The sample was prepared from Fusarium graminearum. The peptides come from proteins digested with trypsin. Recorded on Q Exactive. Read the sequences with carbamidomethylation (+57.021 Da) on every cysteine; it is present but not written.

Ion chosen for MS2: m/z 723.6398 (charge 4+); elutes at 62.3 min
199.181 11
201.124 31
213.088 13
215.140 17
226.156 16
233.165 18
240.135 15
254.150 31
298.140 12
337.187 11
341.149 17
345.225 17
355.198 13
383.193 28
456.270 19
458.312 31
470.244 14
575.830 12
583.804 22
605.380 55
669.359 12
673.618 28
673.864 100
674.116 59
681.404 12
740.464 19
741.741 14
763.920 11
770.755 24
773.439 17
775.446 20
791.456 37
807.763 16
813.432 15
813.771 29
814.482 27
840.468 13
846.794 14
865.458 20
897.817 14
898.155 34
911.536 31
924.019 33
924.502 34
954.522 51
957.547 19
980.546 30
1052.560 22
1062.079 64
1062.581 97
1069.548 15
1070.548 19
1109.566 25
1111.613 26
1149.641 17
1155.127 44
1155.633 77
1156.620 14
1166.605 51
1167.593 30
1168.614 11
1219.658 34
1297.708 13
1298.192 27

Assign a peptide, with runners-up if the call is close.
SIPGVESVYLGRPLEKPDYWFLGIR
P(correct): 0.99
Runners-up: none found

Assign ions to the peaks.
201.12 is b2; 254.15 is int PGV; 337.19 is b4-H2O; 345.23 is y3; 355.20 is b4; 383.19 is int PGVE; 458.31 is y4; 583.80 is y9^2; 605.38 is y5; 669.36 is b13-H2O^2; 673.62 is y23^4; 791.46 is y6; 813.43 is y20^3; 813.77 is y20^3 isotope; 865.46 is y22^3; 897.82 is y23^3; 898.16 is y23^3 isotope; 954.52 is y7; 980.55 is y16^2; 1062.08 is y17^2; 1062.58 is y17^2 isotope; 1069.55 is y8; 1070.55 is y8 isotope; 1111.61 is y18^2; 1155.13 is y19^2; 1155.63 is y19^2 isotope; 1166.61 is y9; 1219.66 is y20^2; 1297.71 is y22^2